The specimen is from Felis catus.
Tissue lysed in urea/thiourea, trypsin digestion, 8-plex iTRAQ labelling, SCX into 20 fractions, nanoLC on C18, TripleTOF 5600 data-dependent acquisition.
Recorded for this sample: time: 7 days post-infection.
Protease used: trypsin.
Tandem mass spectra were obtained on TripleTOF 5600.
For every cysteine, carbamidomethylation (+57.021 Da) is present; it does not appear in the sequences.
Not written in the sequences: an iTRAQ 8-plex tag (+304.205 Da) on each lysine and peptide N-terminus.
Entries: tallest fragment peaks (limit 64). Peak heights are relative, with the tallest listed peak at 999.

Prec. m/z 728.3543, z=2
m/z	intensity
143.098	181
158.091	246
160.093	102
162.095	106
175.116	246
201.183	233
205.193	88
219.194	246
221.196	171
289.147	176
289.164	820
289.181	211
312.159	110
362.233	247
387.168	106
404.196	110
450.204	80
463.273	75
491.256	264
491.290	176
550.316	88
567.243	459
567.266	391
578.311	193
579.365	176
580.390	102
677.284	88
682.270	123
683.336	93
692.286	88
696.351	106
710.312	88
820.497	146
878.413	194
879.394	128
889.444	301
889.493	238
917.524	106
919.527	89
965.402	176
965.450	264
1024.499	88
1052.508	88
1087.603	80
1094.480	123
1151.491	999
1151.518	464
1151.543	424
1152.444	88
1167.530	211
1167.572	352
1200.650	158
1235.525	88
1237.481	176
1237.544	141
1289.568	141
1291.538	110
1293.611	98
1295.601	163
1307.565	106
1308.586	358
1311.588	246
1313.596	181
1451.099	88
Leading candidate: GESPVDYDGGR
Est. probability: 99%
Other contenders: none
Formula: C54[13C]7H94N17[15N]O23 | Calculated mass: 1454.6944 Da | Precursor error: -0.3 ppm | Explained intensity: 31% | Protein match: Protein disulfide-isomerase A6 (PDIA6, A0ABI7X3W3) | Position in protein: 246-256 | Neutral mass: 1454.694 Da | Stretches of unproven order: P4-V5
Peak assignments:
  289.164 y(3)
  567.243 y(5)
  889.444 b(6)
  965.450 y(9)
  362.233 b(1)
  158.091 y(1)-17
  175.116 y(1)
  1167.530 b(8)
  878.413 y(8)
  578.311 b(3)
  682.270 y(6)
  1094.480 y(10)
  404.196 y(4)
  387.168 y(4)-17
  550.316 a(3)
  1052.508 b(7)
  463.273 a(2)